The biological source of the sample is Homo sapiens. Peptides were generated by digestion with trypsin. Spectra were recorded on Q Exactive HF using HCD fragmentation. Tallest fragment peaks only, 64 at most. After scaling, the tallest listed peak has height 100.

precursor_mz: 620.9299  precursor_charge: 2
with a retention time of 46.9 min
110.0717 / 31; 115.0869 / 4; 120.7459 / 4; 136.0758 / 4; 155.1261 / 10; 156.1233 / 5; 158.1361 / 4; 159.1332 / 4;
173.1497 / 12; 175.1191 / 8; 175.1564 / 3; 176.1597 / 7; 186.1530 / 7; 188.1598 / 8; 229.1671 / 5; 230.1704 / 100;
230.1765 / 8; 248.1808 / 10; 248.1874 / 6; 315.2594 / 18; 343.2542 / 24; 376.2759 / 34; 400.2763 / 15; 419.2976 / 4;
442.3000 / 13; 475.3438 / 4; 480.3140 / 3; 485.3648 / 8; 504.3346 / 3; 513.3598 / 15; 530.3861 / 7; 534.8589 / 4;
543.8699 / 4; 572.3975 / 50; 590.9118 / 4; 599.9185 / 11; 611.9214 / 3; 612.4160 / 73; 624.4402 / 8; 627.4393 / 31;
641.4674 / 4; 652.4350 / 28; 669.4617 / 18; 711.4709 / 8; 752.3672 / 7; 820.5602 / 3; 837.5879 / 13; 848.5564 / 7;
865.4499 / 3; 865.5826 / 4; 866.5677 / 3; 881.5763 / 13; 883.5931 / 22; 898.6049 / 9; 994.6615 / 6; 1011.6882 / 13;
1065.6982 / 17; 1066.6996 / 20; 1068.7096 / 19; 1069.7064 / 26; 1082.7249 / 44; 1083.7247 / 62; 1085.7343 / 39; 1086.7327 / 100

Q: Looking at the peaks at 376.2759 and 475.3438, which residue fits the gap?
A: The spacing comes out at 99.0679. That corresponds to valine (V), residue mass 99.0684.

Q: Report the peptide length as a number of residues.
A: 7 residues.

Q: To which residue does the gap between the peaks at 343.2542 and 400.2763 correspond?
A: A gap of 57.0221 fits glycine (G), residue mass 57.0215.

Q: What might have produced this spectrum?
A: (+229.16)-LGLRPVK(+229.16)
Match probability: 0.99

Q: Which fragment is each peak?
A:
mz,ion
230.1704,tag ion
315.2594,a1
343.2542,b1
376.2759,y1
400.2763,b2
475.3438,y2
485.3648,a3
513.3598,b3
572.3975,y3
611.9214,precursor-H2O²⁺
612.4160,precursor-NH3²⁺
641.4674,a4
652.4350,b4-NH3
669.4617,b4
711.4709,y4-NH3
837.5879,a6
848.5564,b6-NH3
865.5826,b6
881.5763,y6-NH3
898.6049,y6

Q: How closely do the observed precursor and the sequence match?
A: Error in ppm: +1.6 (calculated m/z 620.9289).

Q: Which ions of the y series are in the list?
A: y1, y2, y3 and y6.

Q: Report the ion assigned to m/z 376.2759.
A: What appears at m/z 376.2759 is y1, namely the last residue (K), charge 1+.